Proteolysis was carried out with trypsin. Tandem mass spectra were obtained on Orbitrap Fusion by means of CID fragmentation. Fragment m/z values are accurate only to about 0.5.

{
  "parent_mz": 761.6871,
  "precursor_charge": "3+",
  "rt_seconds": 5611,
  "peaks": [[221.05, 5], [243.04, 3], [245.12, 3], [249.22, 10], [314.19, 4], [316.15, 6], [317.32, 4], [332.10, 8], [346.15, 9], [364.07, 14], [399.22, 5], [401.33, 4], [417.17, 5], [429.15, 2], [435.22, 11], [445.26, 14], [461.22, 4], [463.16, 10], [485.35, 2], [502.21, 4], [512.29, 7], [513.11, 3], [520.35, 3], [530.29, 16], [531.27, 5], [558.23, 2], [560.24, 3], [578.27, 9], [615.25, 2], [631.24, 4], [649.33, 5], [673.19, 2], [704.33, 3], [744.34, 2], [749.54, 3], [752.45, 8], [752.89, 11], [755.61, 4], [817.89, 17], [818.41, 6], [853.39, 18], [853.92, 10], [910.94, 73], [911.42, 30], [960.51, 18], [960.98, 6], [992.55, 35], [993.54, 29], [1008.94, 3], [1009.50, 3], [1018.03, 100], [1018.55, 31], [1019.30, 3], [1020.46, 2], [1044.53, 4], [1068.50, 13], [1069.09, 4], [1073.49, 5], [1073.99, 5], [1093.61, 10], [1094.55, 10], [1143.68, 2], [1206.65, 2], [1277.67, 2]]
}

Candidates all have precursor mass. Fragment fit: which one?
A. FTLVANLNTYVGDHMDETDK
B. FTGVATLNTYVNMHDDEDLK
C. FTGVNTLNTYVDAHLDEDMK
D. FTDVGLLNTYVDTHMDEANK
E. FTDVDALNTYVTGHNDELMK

Best fit: E
b and y ions that find a matching peak: 7 for A, 6 for B, 5 for C, 13 for D and 17 for E.

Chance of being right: 99%
Marked peaks: a2 (221.05), b2 (249.22), b3-18 (346.15), b3 (364.07), a4 (435.22), b4-18 (445.26), b4 (463.16), y4 (520.35), b5-18 (560.24), b5 (578.27), b6-18 (631.24), b6 (649.33), y12^2+ (704.33), b7-18 (744.34), y14^2+ (817.89), y15^2+ (853.39), y16^2+ (910.94), y17^2+ or b9-17 (960.51), y18^2+ (1018.03), y9 (1044.53), y19^2+ (1068.50), y10 (1143.68)